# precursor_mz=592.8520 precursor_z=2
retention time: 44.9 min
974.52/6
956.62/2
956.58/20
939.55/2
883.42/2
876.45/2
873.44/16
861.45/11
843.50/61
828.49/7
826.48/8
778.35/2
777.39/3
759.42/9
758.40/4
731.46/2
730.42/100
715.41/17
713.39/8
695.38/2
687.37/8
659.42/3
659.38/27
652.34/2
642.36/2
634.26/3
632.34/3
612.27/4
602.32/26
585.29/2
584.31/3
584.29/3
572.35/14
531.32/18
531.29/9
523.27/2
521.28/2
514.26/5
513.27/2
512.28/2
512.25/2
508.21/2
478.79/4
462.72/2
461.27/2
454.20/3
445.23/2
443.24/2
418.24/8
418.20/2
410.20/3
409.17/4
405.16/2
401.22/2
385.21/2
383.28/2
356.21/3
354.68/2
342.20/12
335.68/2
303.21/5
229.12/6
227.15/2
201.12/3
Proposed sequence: DIIIAQIDRK (likely, 70%); alternatively DILIAQIDRK (long shot, 25%)
Observed mass: 1183.689 Da
Ion assignments for the first candidate: a2 at 201.12, b2 at 229.12, y2 at 303.21, b3 at 342.20, y3 at 418.24, y8^2+ at 478.79, int QIDR at 513.27, y4 at 531.32, y5-NH3 at 642.36, y5 at 659.38, y6-NH3 at 713.39, y6 at 730.42, y7-NH3 at 826.48, y7 at 843.50, y8-NH3 at 939.55, y8 at 956.58

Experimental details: The protease used was trypsin. The mass spectrometer used for acquisition was timsTOF Pro.